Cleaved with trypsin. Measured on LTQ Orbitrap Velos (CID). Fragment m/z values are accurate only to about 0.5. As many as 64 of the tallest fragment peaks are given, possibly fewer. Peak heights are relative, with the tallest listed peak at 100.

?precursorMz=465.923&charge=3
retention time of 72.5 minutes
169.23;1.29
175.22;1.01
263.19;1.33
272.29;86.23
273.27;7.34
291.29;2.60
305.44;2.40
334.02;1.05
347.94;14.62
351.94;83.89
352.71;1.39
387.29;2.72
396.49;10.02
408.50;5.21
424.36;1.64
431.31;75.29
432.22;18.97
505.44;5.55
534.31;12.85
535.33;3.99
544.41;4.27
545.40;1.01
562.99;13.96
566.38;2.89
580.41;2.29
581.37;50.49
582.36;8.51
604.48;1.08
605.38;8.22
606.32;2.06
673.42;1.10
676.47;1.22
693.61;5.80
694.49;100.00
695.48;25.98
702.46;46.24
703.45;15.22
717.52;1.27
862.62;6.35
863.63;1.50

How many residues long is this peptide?
9 residues in total.

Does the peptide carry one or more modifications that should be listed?
Yes. To report: an iTRAQ 8-plex tag on the N-terminus.

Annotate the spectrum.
{"175.22": "y1 +R", "272.29": "y2 +P", "387.29": "y3 +D", "534.31": "y4 +F", "605.38": "y5 +A", "702.46": "y6 +P", "351.94": "y6^2", "408.50": "y7^2 +L", "581.37": "b2 +[+304.2054]-FE", "291.29": "b2^2", "694.49": "b3 +L", "347.94": "b3^2", "396.49": "b4^2 +P", "862.62": "b5 +A", "431.31": "b5^2", "505.44": "b6^2 +F", "562.99": "b7^2 +D", "535.33": "y4+i", "582.36": "b2+i", "606.32": "y5+i", "695.48": "b3+i", "703.45": "y6+i", "863.63": "b5+i"}

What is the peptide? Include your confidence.
[+304.2054]-FELPAFDPR
P(correct): 0.99
Other candidates: none close

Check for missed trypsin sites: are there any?
Missed sites: 0.